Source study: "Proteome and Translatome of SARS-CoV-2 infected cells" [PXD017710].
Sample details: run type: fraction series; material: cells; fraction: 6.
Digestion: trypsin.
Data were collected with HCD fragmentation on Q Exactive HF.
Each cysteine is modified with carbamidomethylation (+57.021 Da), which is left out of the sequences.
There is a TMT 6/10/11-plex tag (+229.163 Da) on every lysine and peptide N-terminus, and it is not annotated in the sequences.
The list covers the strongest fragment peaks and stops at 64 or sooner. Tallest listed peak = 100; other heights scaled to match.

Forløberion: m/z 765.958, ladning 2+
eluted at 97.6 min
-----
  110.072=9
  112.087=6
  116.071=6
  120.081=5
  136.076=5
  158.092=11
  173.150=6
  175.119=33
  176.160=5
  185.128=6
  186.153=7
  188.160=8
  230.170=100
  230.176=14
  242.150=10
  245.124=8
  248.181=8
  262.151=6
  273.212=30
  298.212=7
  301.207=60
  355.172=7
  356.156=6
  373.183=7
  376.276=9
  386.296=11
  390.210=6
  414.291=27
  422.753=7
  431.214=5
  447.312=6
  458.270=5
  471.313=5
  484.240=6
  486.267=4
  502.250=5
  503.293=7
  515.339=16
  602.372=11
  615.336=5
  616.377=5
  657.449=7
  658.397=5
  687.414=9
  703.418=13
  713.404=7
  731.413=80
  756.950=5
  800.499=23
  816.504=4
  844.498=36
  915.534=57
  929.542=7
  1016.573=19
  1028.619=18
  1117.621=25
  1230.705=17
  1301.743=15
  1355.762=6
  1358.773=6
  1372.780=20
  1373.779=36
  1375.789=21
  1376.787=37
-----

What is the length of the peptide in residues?
Number of residues: 12.

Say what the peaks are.
175.119 -> y1 +R; 262.151 -> y2 +S; 390.210 -> y3 +Q; 503.293 -> y4 +L; 616.377 -> y5 +L; 687.414 -> y6 +A; 800.499 -> y7 +I; 929.542 -> y8 +E; 1016.573 -> y9 +S; 1117.621 -> y10 +T; 1230.705 -> y11 +L; 301.207 -> b1 +A; 414.291 -> b2 +L; 515.339 -> b3 +T; 602.372 -> b4 +S; 731.413 -> b5 +E; 844.498 -> b6 +I; 915.534 -> b7 +A; 1028.619 -> b8 +L; 158.092 -> y1-NH3; 245.124 -> y2-NH3; 373.183 -> y3-NH3; 486.267 -> y4-NH3; 713.404 -> b5-H2O; 273.212 -> a1; 386.296 -> a2; 703.418 -> a5; 816.504 -> a6; 756.950 -> p-H2O++; 185.128 -> int. IA; 242.150 -> int. LQ; 298.212 -> int. IAL; 431.214 -> int. LTSE; 112.087 -> immonium R-NH3; 230.170 -> whole tag

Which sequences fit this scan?
ALTSEIALLQSR, 0.99